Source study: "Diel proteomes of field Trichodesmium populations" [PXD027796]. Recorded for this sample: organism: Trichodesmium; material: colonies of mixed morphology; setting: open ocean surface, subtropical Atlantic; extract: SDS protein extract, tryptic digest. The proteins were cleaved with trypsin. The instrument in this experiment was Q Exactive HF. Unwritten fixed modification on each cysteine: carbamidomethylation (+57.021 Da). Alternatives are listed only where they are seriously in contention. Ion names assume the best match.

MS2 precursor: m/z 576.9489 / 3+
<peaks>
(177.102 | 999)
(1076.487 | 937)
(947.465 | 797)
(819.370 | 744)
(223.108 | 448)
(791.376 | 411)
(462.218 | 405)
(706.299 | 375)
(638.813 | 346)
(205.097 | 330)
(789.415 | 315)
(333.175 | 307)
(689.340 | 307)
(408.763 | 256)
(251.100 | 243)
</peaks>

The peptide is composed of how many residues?
The peptide has 15 residues.

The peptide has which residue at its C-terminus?
K, that is, lysine.

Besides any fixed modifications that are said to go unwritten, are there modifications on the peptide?
None to report.

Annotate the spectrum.
a2 = 177.102, b2 = 205.097, y3 = 333.175, y4 = 462.218, y11^2 = 638.813, y12^2 = 689.340, y6 = 706.299, y14^2 = 791.376, y7 = 819.370, y8 = 947.465

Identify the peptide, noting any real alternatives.
FGFTSLEKLEDEGEK [0.99]

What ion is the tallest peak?
The peak at m/z 177.102 is a2: the first 2 residues (FG), charge 1+, minus CO.